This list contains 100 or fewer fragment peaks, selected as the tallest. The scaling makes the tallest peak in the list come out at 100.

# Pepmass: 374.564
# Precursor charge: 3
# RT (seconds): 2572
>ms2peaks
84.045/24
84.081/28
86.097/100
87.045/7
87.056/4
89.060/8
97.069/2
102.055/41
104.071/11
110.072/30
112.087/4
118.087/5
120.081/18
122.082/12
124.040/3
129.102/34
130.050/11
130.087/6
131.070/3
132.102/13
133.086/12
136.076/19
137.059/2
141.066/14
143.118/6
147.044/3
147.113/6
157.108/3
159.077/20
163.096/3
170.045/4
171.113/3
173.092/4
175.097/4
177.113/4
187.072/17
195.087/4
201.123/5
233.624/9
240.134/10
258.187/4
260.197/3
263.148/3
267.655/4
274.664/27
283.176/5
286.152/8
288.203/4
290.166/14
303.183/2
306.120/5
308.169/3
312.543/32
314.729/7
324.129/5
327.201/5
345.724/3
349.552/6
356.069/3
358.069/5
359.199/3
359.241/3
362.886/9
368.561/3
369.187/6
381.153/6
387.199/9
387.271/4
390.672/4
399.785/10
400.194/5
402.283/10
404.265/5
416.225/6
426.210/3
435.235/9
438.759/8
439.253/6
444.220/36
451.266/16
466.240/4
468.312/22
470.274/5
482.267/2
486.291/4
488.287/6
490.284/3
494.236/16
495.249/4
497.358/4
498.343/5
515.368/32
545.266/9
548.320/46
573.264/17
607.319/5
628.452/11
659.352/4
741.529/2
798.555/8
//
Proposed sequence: GEHGLIIRVK - near certain
Formula: C50H88N16O13
Monoisotopic mass: 1120.6717 Da
Matched intensity: 50%
Bonds covered: 8 of 9
From protein: Nardilysin (NRDC, O43847)
Taxon: Homo sapiens
Precursor neutral mass: 1120.670 Da
Order not fixed by the main ion series: G1-E2
Fragment matches:
m/z 147.113: y1
m/z 402.283: y3
m/z 515.368: y4
m/z 258.187: y4^2
m/z 628.452: y5
m/z 314.729: y5^2
m/z 741.529: y6
m/z 798.555: y7
m/z 399.785: y7^2
m/z 468.312: y8^2
m/z 312.543: y8^3
m/z 187.072: b2
m/z 324.129: b3
m/z 381.153: b4
m/z 494.236: b5
m/z 607.319: b6
m/z 438.759: b8^2
m/z 488.287: b9^2
m/z 129.102: y1-H2O
m/z 130.087: y1-NH3
m/z 497.358: y4-H2O
m/z 498.343: y4-NH3
m/z 306.120: b3-H2O
m/z 159.077: a2
m/z 466.240: a5
m/z 368.561: precursor-H2O^3
m/z 84.045: E-H2O immonium
m/z 84.081: K-NH3 immonium
m/z 86.097: L/I immonium
m/z 102.055: E immonium
m/z 110.072: H immonium
m/z 112.087: R-NH3 immonium

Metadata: Sample organism: Homo sapiens. Conditions of this sample: strain: HMy2.C1R transfected with HLA-B*40:02; material: B lymphoblastoid cells; extract: HLA class I-bound peptides (W6/32 immunoaffinity, acid elution). The peptides were measured without protease digestion. Fragmentation: HCD; instrument: Q Exactive.